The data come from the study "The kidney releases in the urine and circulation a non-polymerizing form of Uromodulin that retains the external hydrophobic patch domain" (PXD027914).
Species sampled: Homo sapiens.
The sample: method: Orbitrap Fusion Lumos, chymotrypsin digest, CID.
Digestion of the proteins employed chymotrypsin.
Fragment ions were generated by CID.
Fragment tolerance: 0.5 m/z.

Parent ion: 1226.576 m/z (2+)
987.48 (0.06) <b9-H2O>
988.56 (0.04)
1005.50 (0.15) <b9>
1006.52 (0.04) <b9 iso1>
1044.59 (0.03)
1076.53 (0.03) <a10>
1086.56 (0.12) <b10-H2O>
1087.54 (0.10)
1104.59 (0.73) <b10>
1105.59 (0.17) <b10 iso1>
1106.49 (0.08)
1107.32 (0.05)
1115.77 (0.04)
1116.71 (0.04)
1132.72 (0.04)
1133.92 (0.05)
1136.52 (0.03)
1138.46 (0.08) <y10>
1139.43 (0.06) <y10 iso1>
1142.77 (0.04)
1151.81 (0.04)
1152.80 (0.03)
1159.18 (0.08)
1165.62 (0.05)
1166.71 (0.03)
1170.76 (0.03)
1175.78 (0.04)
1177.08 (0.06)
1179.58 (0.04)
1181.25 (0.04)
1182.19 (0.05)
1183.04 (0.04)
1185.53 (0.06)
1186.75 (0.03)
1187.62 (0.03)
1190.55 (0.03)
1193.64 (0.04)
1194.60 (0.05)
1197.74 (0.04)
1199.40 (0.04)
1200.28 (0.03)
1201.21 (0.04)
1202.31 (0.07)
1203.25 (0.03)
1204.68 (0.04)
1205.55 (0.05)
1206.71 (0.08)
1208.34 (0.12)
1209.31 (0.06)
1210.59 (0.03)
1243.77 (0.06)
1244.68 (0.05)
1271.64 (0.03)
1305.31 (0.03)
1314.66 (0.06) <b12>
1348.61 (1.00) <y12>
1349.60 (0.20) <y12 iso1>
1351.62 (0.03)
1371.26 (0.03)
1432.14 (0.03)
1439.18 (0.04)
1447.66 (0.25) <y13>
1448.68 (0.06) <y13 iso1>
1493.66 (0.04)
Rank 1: DYVINDLTAVPISTSPEEDSTW, probability 0.60
Observed mass: 2451.137 Da